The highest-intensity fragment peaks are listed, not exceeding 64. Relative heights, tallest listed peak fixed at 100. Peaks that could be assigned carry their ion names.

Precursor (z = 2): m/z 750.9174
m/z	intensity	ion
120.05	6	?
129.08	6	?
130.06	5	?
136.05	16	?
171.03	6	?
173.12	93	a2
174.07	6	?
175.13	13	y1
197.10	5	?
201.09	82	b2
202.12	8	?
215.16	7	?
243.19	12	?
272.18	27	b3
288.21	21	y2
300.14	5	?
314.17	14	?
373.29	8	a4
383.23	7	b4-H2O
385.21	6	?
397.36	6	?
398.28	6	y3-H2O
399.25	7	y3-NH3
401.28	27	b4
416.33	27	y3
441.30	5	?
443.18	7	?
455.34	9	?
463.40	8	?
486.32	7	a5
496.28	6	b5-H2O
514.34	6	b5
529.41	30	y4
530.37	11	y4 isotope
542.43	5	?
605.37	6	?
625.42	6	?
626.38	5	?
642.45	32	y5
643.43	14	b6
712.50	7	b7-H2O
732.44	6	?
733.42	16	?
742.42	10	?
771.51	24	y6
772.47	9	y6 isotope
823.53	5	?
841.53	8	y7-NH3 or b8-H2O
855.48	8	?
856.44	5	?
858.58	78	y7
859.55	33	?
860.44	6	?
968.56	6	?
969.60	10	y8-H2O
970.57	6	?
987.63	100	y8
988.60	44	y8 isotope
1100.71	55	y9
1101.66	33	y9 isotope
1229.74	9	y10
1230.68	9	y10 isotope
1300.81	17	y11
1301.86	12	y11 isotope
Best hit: TVAELESEILQLR
ID confidence: almost certain
Lower-ranked matches: nothing close
Mods: none | Formula: C65H113N17O23 | Calculated monoisotopic mass: 1499.8195 Da | Backbone bonds with an ion: 11 of 12 | Order not fixed by the main ion series: T1-V2

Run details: Proteins were subjected to digestion with trypsin. Spectra were acquired by HCD fragmentation; the instrument was Orbitrap Fusion. Fragment tolerance: 0.5 m/z.